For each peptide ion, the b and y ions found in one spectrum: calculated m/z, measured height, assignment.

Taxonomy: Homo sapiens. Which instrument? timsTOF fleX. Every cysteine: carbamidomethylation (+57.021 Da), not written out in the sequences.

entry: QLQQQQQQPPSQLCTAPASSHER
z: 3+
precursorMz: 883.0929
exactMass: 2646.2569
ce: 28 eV
msms:
- {Mz: 478.23, relInt: 30, ion: "y9++"}
- {Mz: 678.82, relInt: 37, ion: "y12++"}
- {Mz: 783.37, relInt: 9, ion: "y7"}
- {Mz: 819.39, relInt: 39, ion: "y15++"}
- {Mz: 882.44, relInt: 10, ion: "b7"}
- {Mz: 883.42, relInt: 100, ion: "y16++"}
- {Mz: 947.45, relInt: 35, ion: "y17++"}
- {Mz: 955.46, relInt: 10, ion: "y9"}
- {Mz: 1010.50, relInt: 24, ion: "b8"}
- {Mz: 1011.48, relInt: 19, ion: "y18++"}
- {Mz: 1107.55, relInt: 16, ion: "b9"}
- {Mz: 1203.56, relInt: 38, ion: "y21++"}

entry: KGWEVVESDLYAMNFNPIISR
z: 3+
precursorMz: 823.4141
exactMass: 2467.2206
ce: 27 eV
msms:
- {Mz: 262.15, relInt: 11, ion: "y2"}
- {Mz: 375.24, relInt: 61, ion: "y3"}
- {Mz: 480.77, relInt: 86, ion: "y8++"}
- {Mz: 501.25, relInt: 36, ion: "b4"}
- {Mz: 515.75, relInt: 44, ion: "b9++"}
- {Mz: 546.29, relInt: 49, ion: "y9++"}
- {Mz: 572.29, relInt: 44, ion: "b10++"}
- {Mz: 581.81, relInt: 42, ion: "y10++"}
- {Mz: 585.37, relInt: 39, ion: "y5"}
- {Mz: 600.31, relInt: 42, ion: "b5"}
- {Mz: 653.82, relInt: 77, ion: "b11++"}
- {Mz: 663.34, relInt: 49, ion: "y11++"}
- {Mz: 689.34, relInt: 100, ion: "b12++"}
- {Mz: 699.38, relInt: 47, ion: "b6"}
- {Mz: 699.41, relInt: 63, ion: "y6"}
- {Mz: 719.88, relInt: 45, ion: "y12++"}
- {Mz: 754.86, relInt: 33, ion: "b13++"}
- {Mz: 811.88, relInt: 68, ion: "b14++"}
- {Mz: 828.43, relInt: 17, ion: "b7"}
- {Mz: 846.48, relInt: 100, ion: "y7"}
- {Mz: 885.41, relInt: 39, ion: "b15++"}
- {Mz: 885.43, relInt: 33, ion: "y15++"}
- {Mz: 942.44, relInt: 46, ion: "b16++"}
- {Mz: 960.53, relInt: 62, ion: "y8"}
- {Mz: 1030.48, relInt: 31, ion: "b9"}
- {Mz: 1047.50, relInt: 30, ion: "b18++"}
- {Mz: 1091.57, relInt: 50, ion: "y9"}
- {Mz: 1104.05, relInt: 56, ion: "b19++"}
- {Mz: 1143.57, relInt: 48, ion: "b10"}
- {Mz: 1147.56, relInt: 16, ion: "b20++"}
- {Mz: 1162.60, relInt: 22, ion: "y10"}

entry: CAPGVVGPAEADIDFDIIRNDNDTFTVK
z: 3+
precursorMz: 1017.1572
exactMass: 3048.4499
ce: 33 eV
msms:
- {Mz: 485.22, relInt: 94, ion: "b5"}
- {Mz: 584.29, relInt: 86, ion: "b6"}
- {Mz: 738.36, relInt: 36, ion: "b8"}
- {Mz: 1124.50, relInt: 91, ion: "b12"}
- {Mz: 1205.08, relInt: 50, ion: "y21++"}
- {Mz: 1233.59, relInt: 100, ion: "y22++"}
- {Mz: 1283.13, relInt: 77, ion: "y23++"}

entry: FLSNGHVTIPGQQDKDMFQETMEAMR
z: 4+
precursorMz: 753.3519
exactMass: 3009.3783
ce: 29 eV
msms:
- {Mz: 261.16, relInt: 36, ion: "b2"}
- {Mz: 306.16, relInt: 26, ion: "y2"}
- {Mz: 348.19, relInt: 40, ion: "b3"}
- {Mz: 369.67, relInt: 51, ion: "y6++"}
- {Mz: 377.20, relInt: 35, ion: "y3"}
- {Mz: 378.20, relInt: 6, ion: "b7++"}
- {Mz: 434.19, relInt: 30, ion: "y7++"}
- {Mz: 485.26, relInt: 36, ion: "b9++"}
- {Mz: 498.22, relInt: 63, ion: "y8++"}
- {Mz: 506.24, relInt: 100, ion: "y4"}
- {Mz: 519.26, relInt: 6, ion: "b5"}
- {Mz: 571.75, relInt: 51, ion: "y9++"}
- {Mz: 637.27, relInt: 26, ion: "y10++"}
- {Mz: 637.28, relInt: 66, ion: "y5"}
- {Mz: 656.32, relInt: 15, ion: "b6"}
- {Mz: 690.36, relInt: 39, ion: "b13++"}
- {Mz: 738.33, relInt: 34, ion: "y6"}
- {Mz: 755.38, relInt: 30, ion: "b7"}
- {Mz: 856.43, relInt: 70, ion: "b8"}
- {Mz: 867.37, relInt: 79, ion: "y7"}
- {Mz: 869.43, relInt: 42, ion: "b16++"}
- {Mz: 880.38, relInt: 47, ion: "y14++"}
- {Mz: 934.95, relInt: 25, ion: "b17++"}
- {Mz: 944.41, relInt: 98, ion: "y15++"}
- {Mz: 969.52, relInt: 40, ion: "b9"}
- {Mz: 995.43, relInt: 22, ion: "y8"}
- {Mz: 1008.49, relInt: 44, ion: "b18++"}
- {Mz: 1021.44, relInt: 37, ion: "y17++"}
- {Mz: 1072.52, relInt: 47, ion: "b19++"}
- {Mz: 1123.59, relInt: 13, ion: "b11"}
- {Mz: 1137.04, relInt: 33, ion: "b20++"}
- {Mz: 1187.56, relInt: 35, ion: "b21++"}

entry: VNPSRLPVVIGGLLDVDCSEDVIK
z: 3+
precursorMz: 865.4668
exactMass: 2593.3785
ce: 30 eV
msms:
- {Mz: 359.27, relInt: 18, ion: "y3"}
- {Mz: 474.29, relInt: 59, ion: "y4"}
- {Mz: 538.33, relInt: 46, ion: "b10++"}
- {Mz: 595.36, relInt: 28, ion: "b12++"}
- {Mz: 603.33, relInt: 30, ion: "y5"}
- {Mz: 651.90, relInt: 31, ion: "b13++"}
- {Mz: 667.39, relInt: 19, ion: "b6"}
- {Mz: 690.37, relInt: 12, ion: "y6"}
- {Mz: 703.35, relInt: 37, ion: "y12++"}
- {Mz: 708.44, relInt: 100, ion: "b14++"}
- {Mz: 731.86, relInt: 29, ion: "y13++"}
- {Mz: 760.37, relInt: 26, ion: "y14++"}
- {Mz: 765.95, relInt: 27, ion: "b15++"}
- {Mz: 815.49, relInt: 44, ion: "b16++"}
- {Mz: 816.91, relInt: 23, ion: "y15++"}
- {Mz: 850.40, relInt: 20, ion: "y7"}
- {Mz: 863.51, relInt: 30, ion: "b8"}
- {Mz: 866.45, relInt: 77, ion: "y16++"}
- {Mz: 873.00, relInt: 32, ion: "b17++"}
- {Mz: 962.58, relInt: 46, ion: "b9"}
- {Mz: 964.51, relInt: 43, ion: "y18++"}
- {Mz: 965.42, relInt: 17, ion: "y8"}
- {Mz: 996.53, relInt: 29, ion: "b19++"}
- {Mz: 1061.05, relInt: 25, ion: "b20++"}
- {Mz: 1064.49, relInt: 20, ion: "y9"}
- {Mz: 1118.57, relInt: 25, ion: "b21++"}
- {Mz: 1168.10, relInt: 36, ion: "b22++"}
- {Mz: 1179.52, relInt: 23, ion: "y10"}
- {Mz: 1189.71, relInt: 5, ion: "b12"}
- {Mz: 1191.14, relInt: 23, ion: "y22++"}
- {Mz: 1224.64, relInt: 28, ion: "b23++"}
- {Mz: 1292.60, relInt: 6, ion: "y11"}
- {Mz: 1302.79, relInt: 9, ion: "b13"}
- {Mz: 1519.73, relInt: 33, ion: "y14"}